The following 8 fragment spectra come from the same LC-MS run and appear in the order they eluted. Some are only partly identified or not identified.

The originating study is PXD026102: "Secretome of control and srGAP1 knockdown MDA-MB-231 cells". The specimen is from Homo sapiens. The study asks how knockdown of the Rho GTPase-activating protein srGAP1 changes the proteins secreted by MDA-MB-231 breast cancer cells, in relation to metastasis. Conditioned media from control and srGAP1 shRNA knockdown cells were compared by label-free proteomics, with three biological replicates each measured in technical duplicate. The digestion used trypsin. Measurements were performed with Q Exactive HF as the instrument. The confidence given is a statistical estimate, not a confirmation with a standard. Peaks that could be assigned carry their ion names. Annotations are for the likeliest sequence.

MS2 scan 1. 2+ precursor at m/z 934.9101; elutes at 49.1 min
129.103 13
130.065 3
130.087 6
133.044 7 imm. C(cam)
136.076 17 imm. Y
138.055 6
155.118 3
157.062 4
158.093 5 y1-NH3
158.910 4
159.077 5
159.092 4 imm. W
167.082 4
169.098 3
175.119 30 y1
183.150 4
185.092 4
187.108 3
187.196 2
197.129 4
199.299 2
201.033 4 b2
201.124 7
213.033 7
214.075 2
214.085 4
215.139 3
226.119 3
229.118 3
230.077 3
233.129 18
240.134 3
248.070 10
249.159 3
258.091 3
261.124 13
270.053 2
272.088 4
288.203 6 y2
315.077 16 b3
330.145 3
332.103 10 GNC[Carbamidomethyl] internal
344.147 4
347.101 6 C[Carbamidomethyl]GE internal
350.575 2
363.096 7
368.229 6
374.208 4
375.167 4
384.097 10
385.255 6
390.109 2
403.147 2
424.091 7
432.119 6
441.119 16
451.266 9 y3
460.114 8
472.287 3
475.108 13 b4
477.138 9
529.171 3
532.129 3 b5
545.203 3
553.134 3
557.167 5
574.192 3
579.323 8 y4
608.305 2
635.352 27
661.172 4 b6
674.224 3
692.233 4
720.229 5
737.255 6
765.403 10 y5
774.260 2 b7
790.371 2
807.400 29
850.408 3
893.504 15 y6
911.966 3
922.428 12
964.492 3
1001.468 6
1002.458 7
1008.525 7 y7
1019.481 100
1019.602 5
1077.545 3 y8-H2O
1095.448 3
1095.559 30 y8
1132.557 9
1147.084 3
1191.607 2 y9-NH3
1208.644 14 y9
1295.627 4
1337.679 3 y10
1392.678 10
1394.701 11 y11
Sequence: C[Pyro-carbamidomethyl]GNC[Carbamidomethyl]GEISDKWQYIR [75%]

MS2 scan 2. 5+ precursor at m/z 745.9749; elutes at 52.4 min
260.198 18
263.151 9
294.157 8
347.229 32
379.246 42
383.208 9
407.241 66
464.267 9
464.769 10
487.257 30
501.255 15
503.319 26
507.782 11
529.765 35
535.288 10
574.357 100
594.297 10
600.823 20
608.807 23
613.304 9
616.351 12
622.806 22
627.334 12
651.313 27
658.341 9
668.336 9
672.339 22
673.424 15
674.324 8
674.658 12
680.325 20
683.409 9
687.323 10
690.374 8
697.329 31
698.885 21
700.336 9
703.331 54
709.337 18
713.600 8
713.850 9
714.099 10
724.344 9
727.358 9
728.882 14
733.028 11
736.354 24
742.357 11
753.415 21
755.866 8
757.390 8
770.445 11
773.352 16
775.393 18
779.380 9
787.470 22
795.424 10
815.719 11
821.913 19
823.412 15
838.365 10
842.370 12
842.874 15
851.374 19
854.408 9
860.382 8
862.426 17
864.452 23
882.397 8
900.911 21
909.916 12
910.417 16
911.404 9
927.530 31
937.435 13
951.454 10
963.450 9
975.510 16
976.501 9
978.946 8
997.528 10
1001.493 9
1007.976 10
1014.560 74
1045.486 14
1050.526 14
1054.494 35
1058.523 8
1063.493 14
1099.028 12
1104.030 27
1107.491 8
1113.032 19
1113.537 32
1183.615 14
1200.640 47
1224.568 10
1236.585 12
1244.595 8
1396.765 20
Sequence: no peptide assigned

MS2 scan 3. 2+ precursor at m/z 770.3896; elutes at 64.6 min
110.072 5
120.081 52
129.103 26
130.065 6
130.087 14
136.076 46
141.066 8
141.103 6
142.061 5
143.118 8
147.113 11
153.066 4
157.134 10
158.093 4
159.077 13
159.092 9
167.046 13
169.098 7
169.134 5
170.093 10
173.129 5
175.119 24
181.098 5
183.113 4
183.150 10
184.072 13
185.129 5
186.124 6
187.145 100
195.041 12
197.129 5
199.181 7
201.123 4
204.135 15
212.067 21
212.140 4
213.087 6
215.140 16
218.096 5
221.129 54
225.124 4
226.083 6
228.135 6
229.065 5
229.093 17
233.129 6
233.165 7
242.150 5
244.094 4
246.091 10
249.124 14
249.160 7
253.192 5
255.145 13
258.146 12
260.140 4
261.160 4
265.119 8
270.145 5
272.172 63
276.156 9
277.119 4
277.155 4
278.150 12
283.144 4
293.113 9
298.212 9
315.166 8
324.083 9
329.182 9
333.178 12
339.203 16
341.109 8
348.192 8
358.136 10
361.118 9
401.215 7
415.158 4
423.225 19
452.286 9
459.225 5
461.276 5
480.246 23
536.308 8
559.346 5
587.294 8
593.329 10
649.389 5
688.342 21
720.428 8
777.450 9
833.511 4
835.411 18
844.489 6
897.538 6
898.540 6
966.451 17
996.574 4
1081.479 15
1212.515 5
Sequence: unassigned

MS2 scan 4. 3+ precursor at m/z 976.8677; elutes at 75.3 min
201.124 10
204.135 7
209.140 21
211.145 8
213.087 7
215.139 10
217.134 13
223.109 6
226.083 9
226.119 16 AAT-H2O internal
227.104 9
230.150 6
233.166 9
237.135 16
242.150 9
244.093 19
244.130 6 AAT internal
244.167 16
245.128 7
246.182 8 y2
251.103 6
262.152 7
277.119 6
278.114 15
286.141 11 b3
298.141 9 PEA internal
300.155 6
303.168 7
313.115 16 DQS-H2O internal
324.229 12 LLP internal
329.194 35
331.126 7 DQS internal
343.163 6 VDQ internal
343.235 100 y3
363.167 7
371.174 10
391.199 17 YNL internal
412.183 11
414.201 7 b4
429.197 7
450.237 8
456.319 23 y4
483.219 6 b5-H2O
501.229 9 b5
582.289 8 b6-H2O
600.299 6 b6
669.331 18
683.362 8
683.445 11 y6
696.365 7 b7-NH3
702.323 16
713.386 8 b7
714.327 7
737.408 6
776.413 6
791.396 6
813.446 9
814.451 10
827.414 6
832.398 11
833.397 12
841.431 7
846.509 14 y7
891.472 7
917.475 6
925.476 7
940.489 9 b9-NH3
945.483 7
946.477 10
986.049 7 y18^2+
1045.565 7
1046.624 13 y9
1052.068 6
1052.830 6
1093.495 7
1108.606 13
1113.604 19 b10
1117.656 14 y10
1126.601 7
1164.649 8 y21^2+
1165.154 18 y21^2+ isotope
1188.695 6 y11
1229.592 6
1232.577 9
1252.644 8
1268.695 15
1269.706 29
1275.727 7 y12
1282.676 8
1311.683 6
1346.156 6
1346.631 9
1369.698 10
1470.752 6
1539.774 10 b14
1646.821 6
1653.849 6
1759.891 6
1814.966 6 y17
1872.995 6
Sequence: AVDQSVLLMRPEAELSAATVYNLLPVK selected as M+1 [25%]

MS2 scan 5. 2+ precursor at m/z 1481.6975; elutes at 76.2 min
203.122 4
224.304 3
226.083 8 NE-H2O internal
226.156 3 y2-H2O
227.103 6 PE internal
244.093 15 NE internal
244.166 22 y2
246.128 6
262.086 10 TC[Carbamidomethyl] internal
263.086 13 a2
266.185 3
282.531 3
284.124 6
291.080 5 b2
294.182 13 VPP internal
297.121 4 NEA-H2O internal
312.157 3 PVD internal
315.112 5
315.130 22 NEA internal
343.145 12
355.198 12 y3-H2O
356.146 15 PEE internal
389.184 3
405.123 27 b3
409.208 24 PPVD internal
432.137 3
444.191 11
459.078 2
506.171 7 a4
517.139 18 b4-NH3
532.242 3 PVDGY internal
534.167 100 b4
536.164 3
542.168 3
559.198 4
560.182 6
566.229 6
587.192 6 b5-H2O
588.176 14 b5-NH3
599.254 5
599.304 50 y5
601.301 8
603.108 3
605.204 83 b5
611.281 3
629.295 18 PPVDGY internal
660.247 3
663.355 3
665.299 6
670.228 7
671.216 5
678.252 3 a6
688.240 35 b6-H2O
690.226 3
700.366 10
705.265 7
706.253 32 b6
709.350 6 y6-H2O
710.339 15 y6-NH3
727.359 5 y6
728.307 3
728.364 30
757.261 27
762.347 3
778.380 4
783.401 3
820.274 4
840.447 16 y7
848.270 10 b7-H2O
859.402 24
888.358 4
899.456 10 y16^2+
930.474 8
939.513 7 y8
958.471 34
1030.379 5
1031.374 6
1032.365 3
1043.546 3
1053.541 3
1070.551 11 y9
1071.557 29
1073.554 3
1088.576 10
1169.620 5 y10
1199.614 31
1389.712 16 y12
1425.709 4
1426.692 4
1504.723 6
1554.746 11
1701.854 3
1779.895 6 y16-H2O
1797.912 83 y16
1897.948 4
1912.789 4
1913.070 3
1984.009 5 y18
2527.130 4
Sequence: C[Pyro-carbamidomethyl]FNEATC[Carbamidomethyl]ISVPPVDGYVMVLQPEEPK [75%]

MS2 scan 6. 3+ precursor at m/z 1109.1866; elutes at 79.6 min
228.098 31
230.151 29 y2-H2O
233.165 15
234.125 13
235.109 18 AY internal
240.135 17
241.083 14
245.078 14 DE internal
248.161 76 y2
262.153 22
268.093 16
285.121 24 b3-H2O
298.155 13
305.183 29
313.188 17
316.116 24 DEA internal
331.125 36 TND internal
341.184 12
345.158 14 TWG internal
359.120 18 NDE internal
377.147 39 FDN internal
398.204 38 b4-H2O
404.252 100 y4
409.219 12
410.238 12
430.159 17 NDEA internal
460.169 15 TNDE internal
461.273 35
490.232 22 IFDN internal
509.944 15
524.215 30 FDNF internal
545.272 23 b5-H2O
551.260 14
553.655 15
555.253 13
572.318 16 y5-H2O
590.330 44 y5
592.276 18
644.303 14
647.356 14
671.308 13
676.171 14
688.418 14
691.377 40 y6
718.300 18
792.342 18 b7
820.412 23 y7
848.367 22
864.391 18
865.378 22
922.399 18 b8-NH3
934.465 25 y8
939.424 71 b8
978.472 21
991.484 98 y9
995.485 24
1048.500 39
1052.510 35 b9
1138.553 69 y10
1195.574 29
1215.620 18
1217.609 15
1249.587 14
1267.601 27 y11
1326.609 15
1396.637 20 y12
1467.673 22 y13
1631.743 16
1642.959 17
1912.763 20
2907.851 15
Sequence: [Carbamidomethyl]-SGTIFDNFLITNDEAYAEEFGNETWGVTK [25%]; or SGTIFD[Carbamidomethyl]NFLITNDEAYAEEFGNETWGVTK [5%]

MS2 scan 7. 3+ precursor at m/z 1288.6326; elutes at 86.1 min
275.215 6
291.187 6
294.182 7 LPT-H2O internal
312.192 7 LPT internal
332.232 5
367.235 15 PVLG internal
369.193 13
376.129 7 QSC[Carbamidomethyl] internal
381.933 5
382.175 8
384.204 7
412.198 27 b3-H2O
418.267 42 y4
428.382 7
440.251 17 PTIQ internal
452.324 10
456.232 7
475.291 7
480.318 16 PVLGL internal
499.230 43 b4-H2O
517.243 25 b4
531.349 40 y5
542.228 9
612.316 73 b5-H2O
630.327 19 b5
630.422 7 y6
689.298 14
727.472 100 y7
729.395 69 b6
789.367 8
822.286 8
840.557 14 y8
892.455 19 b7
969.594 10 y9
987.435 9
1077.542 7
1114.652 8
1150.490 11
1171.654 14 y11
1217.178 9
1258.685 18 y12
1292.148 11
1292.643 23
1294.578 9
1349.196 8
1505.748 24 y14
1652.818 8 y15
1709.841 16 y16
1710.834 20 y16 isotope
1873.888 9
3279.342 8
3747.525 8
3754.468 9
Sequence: [Carbamidomethyl]-VSWSLVYLPTIQSC[Carbamidomethyl]WNYGFSC[Carbamidomethyl]SSDELPVLGLTK [40%]

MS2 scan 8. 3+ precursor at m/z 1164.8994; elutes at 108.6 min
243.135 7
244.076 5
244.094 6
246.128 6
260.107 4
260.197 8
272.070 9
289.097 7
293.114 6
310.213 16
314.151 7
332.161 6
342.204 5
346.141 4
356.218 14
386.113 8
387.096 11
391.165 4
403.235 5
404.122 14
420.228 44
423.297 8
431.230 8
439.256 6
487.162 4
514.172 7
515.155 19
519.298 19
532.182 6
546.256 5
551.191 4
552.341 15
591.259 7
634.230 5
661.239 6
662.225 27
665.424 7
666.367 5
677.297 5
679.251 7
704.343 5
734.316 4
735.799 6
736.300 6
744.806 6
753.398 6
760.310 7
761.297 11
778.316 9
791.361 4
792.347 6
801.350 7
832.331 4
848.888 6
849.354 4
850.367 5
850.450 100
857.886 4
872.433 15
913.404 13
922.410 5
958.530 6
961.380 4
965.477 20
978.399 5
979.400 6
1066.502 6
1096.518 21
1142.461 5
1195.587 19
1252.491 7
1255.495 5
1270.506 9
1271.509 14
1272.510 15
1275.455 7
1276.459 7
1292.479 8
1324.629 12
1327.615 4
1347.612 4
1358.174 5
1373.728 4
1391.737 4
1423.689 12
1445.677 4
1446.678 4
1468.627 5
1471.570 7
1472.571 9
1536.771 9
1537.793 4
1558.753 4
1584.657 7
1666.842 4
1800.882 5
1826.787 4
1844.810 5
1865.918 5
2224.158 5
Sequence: unassigned